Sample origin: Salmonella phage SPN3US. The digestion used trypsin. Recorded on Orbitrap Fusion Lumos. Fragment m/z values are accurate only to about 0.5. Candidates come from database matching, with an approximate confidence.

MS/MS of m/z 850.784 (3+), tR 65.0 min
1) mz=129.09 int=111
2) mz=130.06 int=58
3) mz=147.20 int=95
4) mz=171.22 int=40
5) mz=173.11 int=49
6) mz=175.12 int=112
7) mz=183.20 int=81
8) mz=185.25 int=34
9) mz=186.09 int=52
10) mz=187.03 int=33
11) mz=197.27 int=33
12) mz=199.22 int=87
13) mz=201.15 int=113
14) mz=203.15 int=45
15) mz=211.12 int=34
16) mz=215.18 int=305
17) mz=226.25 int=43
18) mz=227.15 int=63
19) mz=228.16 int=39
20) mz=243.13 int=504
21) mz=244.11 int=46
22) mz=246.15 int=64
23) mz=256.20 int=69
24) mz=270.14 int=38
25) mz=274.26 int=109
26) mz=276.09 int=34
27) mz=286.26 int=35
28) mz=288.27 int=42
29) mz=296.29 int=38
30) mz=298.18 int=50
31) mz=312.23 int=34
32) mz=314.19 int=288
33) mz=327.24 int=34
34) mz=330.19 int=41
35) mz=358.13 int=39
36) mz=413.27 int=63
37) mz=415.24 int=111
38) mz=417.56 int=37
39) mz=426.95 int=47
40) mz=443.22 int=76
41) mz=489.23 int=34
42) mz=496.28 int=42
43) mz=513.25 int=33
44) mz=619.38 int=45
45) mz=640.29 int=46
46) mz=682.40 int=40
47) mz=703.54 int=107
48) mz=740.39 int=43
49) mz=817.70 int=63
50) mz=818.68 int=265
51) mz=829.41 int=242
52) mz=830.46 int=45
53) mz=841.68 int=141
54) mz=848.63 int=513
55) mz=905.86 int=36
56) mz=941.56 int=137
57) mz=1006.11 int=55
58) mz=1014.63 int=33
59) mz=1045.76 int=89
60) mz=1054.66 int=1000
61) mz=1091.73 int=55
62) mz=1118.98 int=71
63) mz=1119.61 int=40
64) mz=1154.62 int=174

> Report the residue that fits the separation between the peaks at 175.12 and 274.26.
Spacing 99.14 -> valine (V), residue mass 99.07.

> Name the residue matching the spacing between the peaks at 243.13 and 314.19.
The gap amounts to 71.06; the matching residue is alanine (A) at residue mass 71.04.

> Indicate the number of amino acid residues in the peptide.
Length: 23 residues.

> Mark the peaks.
175.12 (y1), 274.26 (y2), 619.38 (y5), 829.41 (y7), 1014.63 (y9), 848.63 (y15²⁺), 941.56 (y17²⁺), 1006.11 (y18²⁺), 1054.66 (y19²⁺), 703.54 (y19³⁺), 1154.62 (y21²⁺), 243.13 (b2), 314.19 (b3), 443.22 (b4), 740.39 (b7), 256.20 (y2-H2O), 1045.76 (y19-H2O²⁺), 215.18 (a2), 286.26 (a3), 415.24 (a4 or y7²⁺), 830.46 (y7 isotope)

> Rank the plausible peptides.
- LEAEPEADLRPTLTGKPLSEEVR: 0.99